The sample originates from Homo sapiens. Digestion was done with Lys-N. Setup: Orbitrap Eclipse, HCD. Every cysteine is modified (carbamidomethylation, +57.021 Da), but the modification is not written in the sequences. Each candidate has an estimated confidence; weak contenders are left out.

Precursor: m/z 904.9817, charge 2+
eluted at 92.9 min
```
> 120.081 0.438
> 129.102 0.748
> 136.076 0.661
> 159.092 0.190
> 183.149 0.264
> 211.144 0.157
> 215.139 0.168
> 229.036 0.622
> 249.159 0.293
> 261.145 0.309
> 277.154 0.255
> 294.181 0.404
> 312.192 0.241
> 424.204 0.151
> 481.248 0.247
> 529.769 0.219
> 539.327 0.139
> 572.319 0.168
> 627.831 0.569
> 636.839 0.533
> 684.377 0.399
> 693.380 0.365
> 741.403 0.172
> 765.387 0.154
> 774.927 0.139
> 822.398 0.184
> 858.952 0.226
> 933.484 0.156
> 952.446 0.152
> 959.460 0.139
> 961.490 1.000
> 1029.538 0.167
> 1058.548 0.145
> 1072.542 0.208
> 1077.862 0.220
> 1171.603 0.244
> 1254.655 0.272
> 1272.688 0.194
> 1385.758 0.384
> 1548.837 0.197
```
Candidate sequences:
- KHSQFIGYPITLYLE (confidence 50%)
- KHSQFLGYPITLYLE (confidence 50%)
Leucine and isoleucine cannot be told apart here.
Measured neutral mass: 1807.949 Da
Fragment ions, taking the likeliest candidate:
```
> 120.081 0.438 imm. F
> 129.102 0.748 ?
> 136.076 0.661 imm. Y
> 159.092 0.190 ?
> 183.149 0.264 internal PI-CO
> 211.144 0.157 internal PI
> 215.139 0.168 internal IT
> 229.036 0.622 ?
> 249.159 0.293 internal LY-CO
> 261.145 0.309 y2
> 277.154 0.255 internal LY
> 294.181 0.404 internal PIT-H2O
> 312.192 0.241 internal PIT
> 424.204 0.151 y3
> 481.248 0.247 b4
> 529.769 0.219 b9++
> 539.327 0.139 ?
> 572.319 0.168 ?
> 627.831 0.569 b11-H2O++
> 636.839 0.533 b11++
> 684.377 0.399 b12-H2O++
> 693.380 0.365 b12++
> 741.403 0.172 b6
> 765.387 0.154 ?
> 774.927 0.139 b13++
> 822.398 0.184 ?
> 858.952 0.226 ?
> 933.484 0.156 ?
> 952.446 0.152 ?
> 959.460 0.139 ?
> 961.490 1.000 b8
> 1029.538 0.167 ?
> 1058.548 0.145 b9
> 1072.542 0.208 ?
> 1077.862 0.220 ?
> 1171.603 0.244 b10
> 1254.655 0.272 b11-H2O
> 1272.688 0.194 b11
> 1385.758 0.384 b12
> 1548.837 0.197 b13
```